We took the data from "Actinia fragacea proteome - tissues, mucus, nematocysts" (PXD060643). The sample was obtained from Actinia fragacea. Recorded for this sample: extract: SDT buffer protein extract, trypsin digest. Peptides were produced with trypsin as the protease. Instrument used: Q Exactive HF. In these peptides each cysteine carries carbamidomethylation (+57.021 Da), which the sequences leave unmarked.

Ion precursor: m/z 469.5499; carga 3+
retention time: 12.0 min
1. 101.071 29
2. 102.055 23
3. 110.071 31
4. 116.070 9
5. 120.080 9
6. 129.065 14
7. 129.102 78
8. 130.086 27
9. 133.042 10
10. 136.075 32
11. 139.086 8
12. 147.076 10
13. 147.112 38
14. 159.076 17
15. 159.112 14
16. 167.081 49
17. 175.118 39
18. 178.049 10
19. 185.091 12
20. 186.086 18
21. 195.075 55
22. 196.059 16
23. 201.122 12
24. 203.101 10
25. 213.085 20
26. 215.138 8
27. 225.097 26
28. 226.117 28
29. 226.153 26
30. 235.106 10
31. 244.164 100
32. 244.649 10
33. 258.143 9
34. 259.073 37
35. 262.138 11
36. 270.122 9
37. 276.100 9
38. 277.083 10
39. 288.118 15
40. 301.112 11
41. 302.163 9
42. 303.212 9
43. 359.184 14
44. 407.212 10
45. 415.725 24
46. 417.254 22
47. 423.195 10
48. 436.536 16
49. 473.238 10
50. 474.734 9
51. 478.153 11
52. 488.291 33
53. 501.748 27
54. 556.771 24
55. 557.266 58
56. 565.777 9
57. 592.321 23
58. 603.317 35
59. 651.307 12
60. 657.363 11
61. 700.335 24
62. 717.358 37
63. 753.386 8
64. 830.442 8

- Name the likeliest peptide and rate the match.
  EM(+15.99)QGDLNDANKR
How sure: very strong

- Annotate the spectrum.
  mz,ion
101.071,Q immonium
102.055,a1
175.118,y1
213.085,b2-CH4SO
244.649,y4²⁺
259.073,b2-H2O
277.083,b2
301.112,internal QGD
302.163,y5²⁺
303.212,y2
359.184,y6²⁺
407.212,y7-NH3²⁺
415.725,y7²⁺
417.254,y3
473.238,y8²⁺
488.291,y4
501.748,y9²⁺
556.771,y10-H2O²⁺
557.266,y10-NH3²⁺
565.777,y10²⁺
603.317,y5
700.335,y6-NH3
717.358,y6
830.442,y7